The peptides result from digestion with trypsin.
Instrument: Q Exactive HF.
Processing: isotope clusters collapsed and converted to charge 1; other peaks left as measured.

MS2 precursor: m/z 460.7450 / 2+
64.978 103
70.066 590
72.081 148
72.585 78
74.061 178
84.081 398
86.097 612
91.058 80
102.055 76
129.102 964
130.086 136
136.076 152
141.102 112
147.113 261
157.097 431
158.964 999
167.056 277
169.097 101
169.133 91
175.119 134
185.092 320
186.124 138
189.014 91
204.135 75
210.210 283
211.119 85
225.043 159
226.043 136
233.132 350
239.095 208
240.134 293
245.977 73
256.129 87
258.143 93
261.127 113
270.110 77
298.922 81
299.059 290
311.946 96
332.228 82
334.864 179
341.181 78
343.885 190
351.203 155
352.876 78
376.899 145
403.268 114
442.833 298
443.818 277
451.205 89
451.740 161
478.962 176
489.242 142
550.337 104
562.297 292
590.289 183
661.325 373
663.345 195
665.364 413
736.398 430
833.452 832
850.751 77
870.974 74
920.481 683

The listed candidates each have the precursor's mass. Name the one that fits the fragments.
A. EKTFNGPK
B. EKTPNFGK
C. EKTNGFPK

The answer is B. Looking at matched b and y ions, we get 4 for A, 6 for B and 4 for C.

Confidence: 98%
Explained peaks: y1 147.113, y2 204.135, y3 351.203, y5 562.297, y6 663.345, b2 258.143, y1-H2O 129.102, y1-NH3 130.086, y2-H2O 186.124, b2-H2O 240.134, b3-H2O 341.181, a1 102.055, parent-H2O++ 451.740, parent 920.481, imm. P 70.066, imm. T 74.061, imm. K-NH3 84.081